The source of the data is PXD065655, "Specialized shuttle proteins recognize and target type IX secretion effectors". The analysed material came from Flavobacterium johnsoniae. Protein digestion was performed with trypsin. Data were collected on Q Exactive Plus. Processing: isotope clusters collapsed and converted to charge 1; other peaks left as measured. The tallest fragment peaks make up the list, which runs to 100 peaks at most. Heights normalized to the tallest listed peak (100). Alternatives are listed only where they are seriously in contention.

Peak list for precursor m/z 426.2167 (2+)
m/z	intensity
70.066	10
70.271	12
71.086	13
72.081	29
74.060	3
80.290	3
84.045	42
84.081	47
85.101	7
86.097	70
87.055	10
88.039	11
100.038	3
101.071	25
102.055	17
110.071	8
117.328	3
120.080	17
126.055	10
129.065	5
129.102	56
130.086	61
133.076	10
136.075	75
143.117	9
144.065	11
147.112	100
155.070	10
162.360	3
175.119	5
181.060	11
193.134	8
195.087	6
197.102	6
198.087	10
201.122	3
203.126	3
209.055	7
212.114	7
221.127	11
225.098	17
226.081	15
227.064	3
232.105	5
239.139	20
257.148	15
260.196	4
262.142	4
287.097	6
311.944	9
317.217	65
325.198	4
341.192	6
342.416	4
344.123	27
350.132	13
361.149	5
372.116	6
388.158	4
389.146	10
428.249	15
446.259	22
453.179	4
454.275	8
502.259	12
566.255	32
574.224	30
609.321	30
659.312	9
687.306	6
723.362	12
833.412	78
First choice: QNYEGIK (99%)
Matched intensity: 59%; Cleavages seen: 6 of 6; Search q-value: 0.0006; Neutral mass: 850.419 Da; Order not shown by the fragments: none
Peak labels: 147.112 y1 | 136.075 imm(Y) | 86.097 imm(L/I) | 317.217 y3 | 130.086 y1-NH3 | 129.102 y1-H2O | 84.081 imm(K-NH3) | 84.045 imm(E-H2O) | 574.224 b5-H2O | 609.321 y5 | 101.071 a1 | 446.259 y4 | 102.055 imm(E) | 225.098 b2-H2O | 428.249 y4-H2O | 226.081 b2-NH3 | 350.132 internal YEG | 723.362 y6 | 389.146 b3-NH3 | 87.055 imm(N) | 687.306 b6-H2O | 260.196 y2 | 388.158 b3-H2O